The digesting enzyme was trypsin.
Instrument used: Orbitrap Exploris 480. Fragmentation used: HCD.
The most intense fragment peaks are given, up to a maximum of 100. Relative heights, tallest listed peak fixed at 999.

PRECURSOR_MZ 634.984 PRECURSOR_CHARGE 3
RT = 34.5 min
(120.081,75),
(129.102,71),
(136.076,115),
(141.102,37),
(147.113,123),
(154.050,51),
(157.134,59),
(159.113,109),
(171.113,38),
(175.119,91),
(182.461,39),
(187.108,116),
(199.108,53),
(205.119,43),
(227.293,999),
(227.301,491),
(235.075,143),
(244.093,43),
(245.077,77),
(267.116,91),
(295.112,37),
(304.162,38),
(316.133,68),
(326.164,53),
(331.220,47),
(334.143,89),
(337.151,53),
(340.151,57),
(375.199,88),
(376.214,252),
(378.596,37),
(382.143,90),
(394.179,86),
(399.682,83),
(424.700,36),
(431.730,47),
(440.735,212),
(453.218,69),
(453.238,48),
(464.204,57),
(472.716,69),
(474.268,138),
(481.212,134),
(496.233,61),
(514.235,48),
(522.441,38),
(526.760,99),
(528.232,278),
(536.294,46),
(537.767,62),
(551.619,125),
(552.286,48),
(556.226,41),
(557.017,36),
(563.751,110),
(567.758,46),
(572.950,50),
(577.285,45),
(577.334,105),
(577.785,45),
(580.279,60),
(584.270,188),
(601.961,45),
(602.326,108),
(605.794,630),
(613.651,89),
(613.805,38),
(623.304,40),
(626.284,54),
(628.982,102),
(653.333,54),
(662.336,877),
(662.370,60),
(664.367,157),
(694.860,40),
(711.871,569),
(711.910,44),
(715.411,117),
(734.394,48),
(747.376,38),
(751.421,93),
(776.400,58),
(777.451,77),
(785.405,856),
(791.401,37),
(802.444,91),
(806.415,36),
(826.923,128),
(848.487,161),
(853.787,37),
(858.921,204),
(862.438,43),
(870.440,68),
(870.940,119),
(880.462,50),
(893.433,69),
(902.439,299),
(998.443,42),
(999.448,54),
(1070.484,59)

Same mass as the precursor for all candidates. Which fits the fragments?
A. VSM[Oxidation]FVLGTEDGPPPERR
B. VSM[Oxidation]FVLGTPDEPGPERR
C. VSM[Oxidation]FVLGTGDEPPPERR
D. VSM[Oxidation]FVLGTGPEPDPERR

Answer: C
Tally of matched b and y ions: 16 for A, 14 for B, 18 for C and 14 for D.

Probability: 0.99
Assigned peaks:
y1 175.119
y2 331.220
y6 751.421
y6 2+ 376.214
y7 880.462
y7 2+ 440.735
y9 2+ 526.760
y10 2+ 577.285
y11 2+ 605.794
y12 2+ 662.336
y13 2+ 711.871
y14 2+ 785.405
y15 2+ 858.921
y15 3+ 572.950
y16 2+ 902.439
y16 3+ 601.961
b2 187.108
b3 334.143
b4 481.212
b5 580.279
y6-NH3 734.394
y7-H2O 2+ 431.730
y12-H2O 2+ 653.333
y14-H2O 2+ 776.400
y15-CH4SO 2+ 826.923
y16-CH4SO 2+ 870.440
y16-H2O 2+ 893.433
b3-H2O 316.133
a2 159.113
a4 453.218
a5 552.286
p-CH4SO 3+ 613.651
p-H2O 3+ 628.982
int. LG 171.113
int. SM[Oxidation] 235.075
int. DE 245.077
int. M[Oxidation]F-CO 267.116
int. M[Oxidation]F 295.112
int. SM[Oxidation]F 382.143
int. M[Oxidation]FV 394.179
imm. F 120.081
y10 2+ M+1 577.785
y16-CH4SO 2+ M+1 870.940